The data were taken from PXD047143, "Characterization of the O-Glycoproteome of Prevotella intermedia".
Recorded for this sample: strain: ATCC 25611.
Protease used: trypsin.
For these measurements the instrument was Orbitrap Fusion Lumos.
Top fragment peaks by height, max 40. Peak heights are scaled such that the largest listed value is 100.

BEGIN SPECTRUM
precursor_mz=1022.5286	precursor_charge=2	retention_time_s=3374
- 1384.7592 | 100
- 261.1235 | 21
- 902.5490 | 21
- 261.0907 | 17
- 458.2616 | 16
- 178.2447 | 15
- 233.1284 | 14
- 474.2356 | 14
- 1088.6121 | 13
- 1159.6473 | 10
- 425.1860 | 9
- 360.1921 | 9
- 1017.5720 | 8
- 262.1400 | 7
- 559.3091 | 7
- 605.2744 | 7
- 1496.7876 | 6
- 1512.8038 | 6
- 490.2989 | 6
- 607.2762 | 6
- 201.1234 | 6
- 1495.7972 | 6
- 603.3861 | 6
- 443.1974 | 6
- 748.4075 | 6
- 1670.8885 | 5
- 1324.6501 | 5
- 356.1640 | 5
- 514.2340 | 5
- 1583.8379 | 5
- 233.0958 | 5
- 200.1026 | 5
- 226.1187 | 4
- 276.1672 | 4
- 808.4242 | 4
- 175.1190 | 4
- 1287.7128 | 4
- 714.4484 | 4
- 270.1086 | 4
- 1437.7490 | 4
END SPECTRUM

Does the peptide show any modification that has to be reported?
No, none.

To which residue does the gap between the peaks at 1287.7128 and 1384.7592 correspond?
Observed 97.0464, residue mass 97.0528, matched to proline (P).

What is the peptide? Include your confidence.
EMLSAQPQAADWLLTLTR, probability 0.99

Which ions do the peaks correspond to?
1384.7592 y12; 902.5490 y7; 261.0907 b2; 1088.6121 y9; 1159.6473 y10; 1017.5720 y8; 490.2989 y4; 201.1234 int LS; 1495.7972 y13-NH3; 603.3861 y5; 443.1974 b4-H2O; 1670.8885 y15; 356.1640 b3-H2O; 514.2340 b5-H2O; 233.0958 a2; 200.1026 int AQ; 226.1187 int QP; 276.1672 y2; 175.1190 y1; 1287.7128 y11

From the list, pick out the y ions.
y1, y2, y4, y5, y7, y8, y9, y10, y11, y12 and y15.